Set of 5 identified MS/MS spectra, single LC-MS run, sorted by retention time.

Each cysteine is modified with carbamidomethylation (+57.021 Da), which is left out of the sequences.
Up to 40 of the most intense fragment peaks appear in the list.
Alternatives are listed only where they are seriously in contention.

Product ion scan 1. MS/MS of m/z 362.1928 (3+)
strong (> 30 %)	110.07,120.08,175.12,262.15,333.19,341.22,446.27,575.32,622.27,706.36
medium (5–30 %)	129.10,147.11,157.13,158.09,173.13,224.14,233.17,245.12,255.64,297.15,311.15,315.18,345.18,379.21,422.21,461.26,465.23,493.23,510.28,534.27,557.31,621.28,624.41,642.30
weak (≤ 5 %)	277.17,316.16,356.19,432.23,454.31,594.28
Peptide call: QLHMELASR
Certainty: firm, 99%
From protein: DNA-directed RNA polymerase, mitochondrial (POLRMT, O00411)
Protein positions: 403-411
Species: Homo sapiens
Observed mass: 1083.557 Da
Order taken from the database: Q1-L2
Marked peaks: 110.07 -> H immonium, 158.09 -> y1-17, 175.12 -> y1, 224.14 -> b2-18, 245.12 -> y2-17, 262.15 -> y2, 311.15 -> b5-18^2, 315.18 -> y3-18, 316.16 -> y3-17, 333.19 -> y3, 356.19 -> p-18^3, 379.21 -> b3, 422.21 -> y7^2, 446.27 -> y4, 493.23 -> b4-17, 557.31 -> y5-18, 575.32 -> y5, 621.28 -> b5-18, 622.27 -> b5-17, 706.36 -> y6

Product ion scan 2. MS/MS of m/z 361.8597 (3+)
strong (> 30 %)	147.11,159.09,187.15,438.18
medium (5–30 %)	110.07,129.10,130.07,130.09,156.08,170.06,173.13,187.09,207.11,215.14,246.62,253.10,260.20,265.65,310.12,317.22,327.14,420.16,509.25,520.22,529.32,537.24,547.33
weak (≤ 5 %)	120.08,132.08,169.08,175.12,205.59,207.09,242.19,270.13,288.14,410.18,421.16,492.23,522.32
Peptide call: HN(deam)GQVWTLK
Certainty: firm, 99%
From protein: Protein kinase C-binding protein NELL1 (NELL1, Q92832)
Protein positions: 642-650
Species: Homo sapiens
Observed mass: 1082.557 Da
Order taken from the database: H1-N2, W6-T7
Marked peaks: 110.07 -> H immonium, 129.10 -> y1-18, 130.09 -> y1-17, 147.11 -> y1, 159.09 -> W immonium, 187.15 -> int(TL-28), 215.14 -> int(TL), 242.19 -> y2-18, 253.10 -> b2, 260.20 -> y2, 265.65 -> y4-17^2, 270.13 -> int(WT-18), 288.14 -> int(WT), 310.12 -> b3, 410.18 -> a4, 420.16 -> b4-18, 438.18 -> b4, 509.25 -> a5, 520.22 -> b5-17, 529.32 -> y4-18, 537.24 -> b5, 547.33 -> y4

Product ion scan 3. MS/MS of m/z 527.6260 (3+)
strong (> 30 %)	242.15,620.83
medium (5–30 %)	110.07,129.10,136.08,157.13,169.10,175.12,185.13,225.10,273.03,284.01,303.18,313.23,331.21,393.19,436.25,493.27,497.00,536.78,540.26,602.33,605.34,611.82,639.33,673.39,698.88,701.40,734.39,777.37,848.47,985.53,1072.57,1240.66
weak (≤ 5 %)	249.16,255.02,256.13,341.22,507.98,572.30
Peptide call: LAGVPASHFVGVDGVR
Certainty: firm, 99%
Observed mass: 1579.856 Da
Order taken from the database: G11-D13, G14-V15
Marked peaks: 110.07 -> H immonium, 157.13 -> a2, 169.10 -> int(PA), 175.12 -> y1, 185.13 -> b2, 225.10 -> int(SH), 242.15 -> b3, 256.13 -> int(PAS), 313.23 -> a4, 331.21 -> y3, 341.22 -> b4, 393.19 -> int(PASH), 493.27 -> y9^2, 536.78 -> y10^2, 540.26 -> int(PASHF), 572.30 -> y11^2, 602.33 -> y6, 611.82 -> y12-18^2, 620.83 -> y12^2, 639.33 -> int(PASHFV), 698.88 -> y14^2, 701.40 -> y7, 734.39 -> y15^2, 848.47 -> y8, 985.53 -> y9, 1072.57 -> y10, 1240.66 -> y12

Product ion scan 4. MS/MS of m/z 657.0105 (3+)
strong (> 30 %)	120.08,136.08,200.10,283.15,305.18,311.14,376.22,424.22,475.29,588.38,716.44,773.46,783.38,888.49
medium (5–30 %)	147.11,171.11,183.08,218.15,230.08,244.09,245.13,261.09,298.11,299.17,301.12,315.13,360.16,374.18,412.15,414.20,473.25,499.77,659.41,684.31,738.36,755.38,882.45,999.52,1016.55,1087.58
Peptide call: FYLMEVVAQDGGALVASAK
Certainty: firm, 99%
From protein: Protocadherin gamma-A5 (PCDHGA5, Q9Y5G8)
Protein positions: 314-332
Species: Homo sapiens
Observed mass: 1968.010 Da
Order taken from the database: F1-Y2, M4-E5
Marked peaks: 120.08 -> F immonium, 136.08 -> Y immonium, 147.11 -> y1, 171.11 -> int(VA), 200.10 -> int(AQ), 218.15 -> y2, 230.08 -> int(DGG), 244.09 -> int(QD), 245.13 -> int(LM), 261.09 -> int(ME), 283.15 -> a2, 299.17 -> int(VAQ), 301.12 -> int(QDG), 305.18 -> y3, 311.14 -> b2, 315.13 -> int(AQD), 360.16 -> int(MEV), 374.18 -> int(LME), 376.22 -> y4, 414.20 -> int(VAQD), 424.22 -> b3, 473.25 -> int(LMEV), 475.29 -> y5, 499.77 -> y11-18^2, 588.38 -> y6, 659.41 -> y7, 684.31 -> b5, 716.44 -> y8, 773.46 -> y9, 783.38 -> b6, 882.45 -> b7, 888.49 -> y10, 999.52 -> y11-17, 1016.55 -> y11, 1087.58 -> y12

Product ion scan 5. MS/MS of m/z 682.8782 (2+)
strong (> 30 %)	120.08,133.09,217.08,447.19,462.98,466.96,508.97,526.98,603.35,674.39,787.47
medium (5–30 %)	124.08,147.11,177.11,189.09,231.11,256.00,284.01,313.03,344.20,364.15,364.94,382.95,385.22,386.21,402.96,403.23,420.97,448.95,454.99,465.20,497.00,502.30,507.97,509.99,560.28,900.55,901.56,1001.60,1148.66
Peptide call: SEFTILATVQQK
Certainty: firm, 99%
From protein: Protein kinase C-binding protein NELL1 (NELL1, Q92832)
Protein positions: 85-96
Species: Homo sapiens
Observed mass: 1363.742 Da
Order taken from the database: S1-E2
Marked peaks: 120.08 -> F immonium, 147.11 -> y1, 189.09 -> a2, 217.08 -> b2, 364.15 -> b3, 385.22 -> y3-18, 386.21 -> y3-17, 403.23 -> y3, 447.19 -> b4-18, 465.20 -> b4, 502.30 -> y4, 560.28 -> b5-18, 603.35 -> y5, 674.39 -> y6, 787.47 -> y7, 900.55 -> y8, 1001.60 -> y9

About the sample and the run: Taxonomy: Homo sapiens. The proteins had been digested by trypsin. The experiment used HCD for fragmentation.